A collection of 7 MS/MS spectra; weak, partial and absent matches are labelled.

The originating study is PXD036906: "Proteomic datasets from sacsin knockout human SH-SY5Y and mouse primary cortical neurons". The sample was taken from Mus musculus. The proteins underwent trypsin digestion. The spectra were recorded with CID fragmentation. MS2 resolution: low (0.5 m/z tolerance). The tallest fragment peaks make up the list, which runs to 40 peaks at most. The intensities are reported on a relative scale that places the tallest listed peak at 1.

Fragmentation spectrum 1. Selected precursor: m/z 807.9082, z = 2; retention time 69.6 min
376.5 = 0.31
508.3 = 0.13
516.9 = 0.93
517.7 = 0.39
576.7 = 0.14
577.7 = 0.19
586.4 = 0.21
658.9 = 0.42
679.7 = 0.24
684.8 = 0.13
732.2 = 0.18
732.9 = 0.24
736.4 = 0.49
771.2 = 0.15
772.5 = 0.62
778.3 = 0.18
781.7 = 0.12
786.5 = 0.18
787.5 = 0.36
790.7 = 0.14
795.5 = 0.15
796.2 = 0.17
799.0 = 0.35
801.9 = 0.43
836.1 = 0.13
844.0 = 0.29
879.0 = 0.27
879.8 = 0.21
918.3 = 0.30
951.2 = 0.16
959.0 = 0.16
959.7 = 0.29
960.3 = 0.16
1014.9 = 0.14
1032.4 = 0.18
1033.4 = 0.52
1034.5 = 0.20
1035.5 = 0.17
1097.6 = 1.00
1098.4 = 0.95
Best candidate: no confident match
Precursor neutral mass: 1613.802 Da

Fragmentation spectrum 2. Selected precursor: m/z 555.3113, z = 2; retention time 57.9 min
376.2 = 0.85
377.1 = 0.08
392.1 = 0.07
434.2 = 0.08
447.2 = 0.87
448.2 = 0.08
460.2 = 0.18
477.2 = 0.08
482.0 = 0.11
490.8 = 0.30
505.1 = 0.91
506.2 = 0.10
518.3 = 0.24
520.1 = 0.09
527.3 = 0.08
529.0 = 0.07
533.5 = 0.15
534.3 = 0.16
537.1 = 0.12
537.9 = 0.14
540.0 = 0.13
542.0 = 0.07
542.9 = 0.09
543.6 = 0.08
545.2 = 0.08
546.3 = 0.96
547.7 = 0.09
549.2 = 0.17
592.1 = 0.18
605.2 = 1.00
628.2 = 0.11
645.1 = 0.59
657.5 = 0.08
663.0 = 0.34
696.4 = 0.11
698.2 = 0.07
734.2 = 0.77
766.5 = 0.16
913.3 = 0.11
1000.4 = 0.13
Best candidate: no peptide assigned
Precursor neutral mass: 1108.608 Da

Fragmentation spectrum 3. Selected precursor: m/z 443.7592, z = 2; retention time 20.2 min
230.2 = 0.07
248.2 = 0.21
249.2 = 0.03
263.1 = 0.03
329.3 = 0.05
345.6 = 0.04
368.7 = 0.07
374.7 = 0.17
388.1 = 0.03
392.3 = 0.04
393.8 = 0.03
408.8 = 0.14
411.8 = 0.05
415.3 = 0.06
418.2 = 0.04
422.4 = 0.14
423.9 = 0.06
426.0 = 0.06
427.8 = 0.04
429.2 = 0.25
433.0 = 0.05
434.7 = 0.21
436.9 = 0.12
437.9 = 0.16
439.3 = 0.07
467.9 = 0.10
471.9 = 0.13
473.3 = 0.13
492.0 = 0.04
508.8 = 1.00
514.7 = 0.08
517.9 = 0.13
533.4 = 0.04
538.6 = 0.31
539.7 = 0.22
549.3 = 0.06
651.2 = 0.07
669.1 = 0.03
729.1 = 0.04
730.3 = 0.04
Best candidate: not identified
Precursor neutral mass: 885.504 Da

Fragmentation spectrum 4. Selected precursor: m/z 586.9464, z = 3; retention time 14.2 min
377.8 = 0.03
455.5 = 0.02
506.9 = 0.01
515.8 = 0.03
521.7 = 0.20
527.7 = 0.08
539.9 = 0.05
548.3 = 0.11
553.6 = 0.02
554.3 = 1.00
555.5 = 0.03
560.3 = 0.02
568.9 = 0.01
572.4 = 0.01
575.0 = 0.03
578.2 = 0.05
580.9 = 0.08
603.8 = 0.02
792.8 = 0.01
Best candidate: no reliable match
Precursor neutral mass: 1757.817 Da

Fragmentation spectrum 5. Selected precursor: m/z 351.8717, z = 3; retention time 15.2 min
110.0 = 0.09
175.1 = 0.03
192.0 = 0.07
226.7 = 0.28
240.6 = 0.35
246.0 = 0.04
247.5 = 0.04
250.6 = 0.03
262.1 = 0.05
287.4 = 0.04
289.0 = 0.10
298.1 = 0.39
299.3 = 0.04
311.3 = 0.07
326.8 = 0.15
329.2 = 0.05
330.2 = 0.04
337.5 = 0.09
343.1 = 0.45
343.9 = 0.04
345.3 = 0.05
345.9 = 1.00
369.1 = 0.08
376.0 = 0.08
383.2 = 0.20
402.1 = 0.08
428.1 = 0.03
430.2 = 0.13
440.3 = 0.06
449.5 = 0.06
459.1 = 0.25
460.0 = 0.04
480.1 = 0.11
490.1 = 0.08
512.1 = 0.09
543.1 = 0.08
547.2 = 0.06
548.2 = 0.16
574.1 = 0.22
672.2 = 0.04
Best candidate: unknown
Precursor neutral mass: 1052.593 Da

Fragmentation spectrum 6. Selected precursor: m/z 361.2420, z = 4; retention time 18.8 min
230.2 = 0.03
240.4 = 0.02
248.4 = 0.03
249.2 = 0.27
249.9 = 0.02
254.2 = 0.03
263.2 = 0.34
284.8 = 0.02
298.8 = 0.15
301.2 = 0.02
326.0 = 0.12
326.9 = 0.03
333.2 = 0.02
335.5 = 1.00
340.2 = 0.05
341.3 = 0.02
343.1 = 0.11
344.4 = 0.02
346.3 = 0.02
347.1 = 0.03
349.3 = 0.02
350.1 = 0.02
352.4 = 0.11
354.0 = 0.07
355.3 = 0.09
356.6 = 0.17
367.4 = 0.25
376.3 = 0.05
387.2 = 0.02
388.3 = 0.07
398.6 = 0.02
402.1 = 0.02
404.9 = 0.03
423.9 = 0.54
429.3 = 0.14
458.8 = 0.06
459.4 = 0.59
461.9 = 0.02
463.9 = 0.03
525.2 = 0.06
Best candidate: [TMT6plex]-ASHALK[TMT6plex]K[TMT6plex], very likely
PTMs: a TMT 6/10/11-plex tag on the N-terminus, a TMT 6/10/11-plex tag on K6 and a TMT 6/10/11-plex tag on K7 | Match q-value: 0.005 | Source protein: Dapper homolog 3 (Dact3, Q0PHV7) | Residues: 588-594 | Protein's organism: Mus musculus | Precursor neutral mass: 1440.939 Da | Residues whose order the peaks leave open: A1-S2
Explained peaks:
230.2 = 0.03 "?"
240.4 = 0.02 "?"
248.4 = 0.03 "?"
249.2 = 0.27 "?"
249.9 = 0.02 "?"
254.2 = 0.03 "?"
263.2 = 0.34 "b_3++"
284.8 = 0.02 "?"
298.8 = 0.15 "b_4++"
301.2 = 0.02 "?"
326.0 = 0.12 "?"
326.9 = 0.03 "?"
333.2 = 0.02 "?"
335.5 = 1.00 "?"
340.2 = 0.05 "?"
341.3 = 0.02 "?"
343.1 = 0.11 "?"
344.4 = 0.02 "?"
346.3 = 0.02 "?"
347.1 = 0.03 "?"
349.3 = 0.02 "?"
350.1 = 0.02 "?"
352.4 = 0.11 "y_5+++"
354.0 = 0.07 "?"
355.3 = 0.09 "b_5++"
356.6 = 0.17 "?"
367.4 = 0.25 "y_2++"
376.3 = 0.05 "y_1"
387.2 = 0.02 "?"
388.3 = 0.07 "b_2"
398.6 = 0.02 "?"
402.1 = 0.02 "?"
404.9 = 0.03 "?"
423.9 = 0.54 "y_3++"
429.3 = 0.14 "?"
458.8 = 0.06 "?"
459.4 = 0.59 "y_4++"
461.9 = 0.02 "?"
463.9 = 0.03 "?"
525.2 = 0.06 "b_3"

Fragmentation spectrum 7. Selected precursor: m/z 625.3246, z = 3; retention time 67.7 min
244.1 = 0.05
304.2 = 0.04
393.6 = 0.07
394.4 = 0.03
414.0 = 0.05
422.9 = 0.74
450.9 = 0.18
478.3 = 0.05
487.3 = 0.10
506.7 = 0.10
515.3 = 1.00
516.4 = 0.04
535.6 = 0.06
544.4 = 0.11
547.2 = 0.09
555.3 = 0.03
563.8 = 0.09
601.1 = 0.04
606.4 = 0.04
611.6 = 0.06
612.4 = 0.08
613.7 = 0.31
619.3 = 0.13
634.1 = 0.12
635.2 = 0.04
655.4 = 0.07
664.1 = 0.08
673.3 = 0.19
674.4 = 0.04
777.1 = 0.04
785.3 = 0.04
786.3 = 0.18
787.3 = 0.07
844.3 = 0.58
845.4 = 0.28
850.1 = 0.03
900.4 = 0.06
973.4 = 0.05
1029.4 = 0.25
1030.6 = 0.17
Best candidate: [TMT6plex]-NVTELNEPLSNEER isolated at M+1, very likely
PTMs: a TMT 6/10/11-plex tag on the N-terminus | Precursor neutral mass: 1872.952 Da (M+1 peak) | Residues whose order the peaks leave open: N1-E4, N11-E12
Explained peaks:
244.1 = 0.05 "?"
304.2 = 0.04 "y_2"
393.6 = 0.07 "?"
394.4 = 0.03 "?"
414.0 = 0.05 "?"
422.9 = 0.74 "y_7++"
450.9 = 0.18 "b_6++"
478.3 = 0.05 "y_8-H2O++"
487.3 = 0.10 "y_8++"
506.7 = 0.10 "b_7-H2O++ or b_7-NH3++"
515.3 = 1.00 "b_7++"
516.4 = 0.04 "?"
535.6 = 0.06 "?"
544.4 = 0.11 "y_9++ or b_3"
547.2 = 0.09 "y_4"
555.3 = 0.03 "?"
563.8 = 0.09 "b_8++"
601.1 = 0.04 "?"
606.4 = 0.04 "?"
611.6 = 0.06 "?"
612.4 = 0.08 "?"
613.7 = 0.31 "?"
619.3 = 0.13 "prec-H2O+++"
634.1 = 0.12 "y_5"
635.2 = 0.04 "y_5 isotope"
655.4 = 0.07 "?"
664.1 = 0.08 "b_10++"
673.3 = 0.19 "b_4"
674.4 = 0.04 "b_4 isotope"
777.1 = 0.04 "?"
785.3 = 0.04 "b_12++"
786.3 = 0.18 "b_5"
787.3 = 0.07 "b_5 isotope"
844.3 = 0.58 "y_7"
845.4 = 0.28 "y_7 isotope"
850.1 = 0.03 "b_13++"
900.4 = 0.06 "b_6"
973.4 = 0.05 "y_8"
1029.4 = 0.25 "b_7"
1030.6 = 0.17 "b_7 isotope"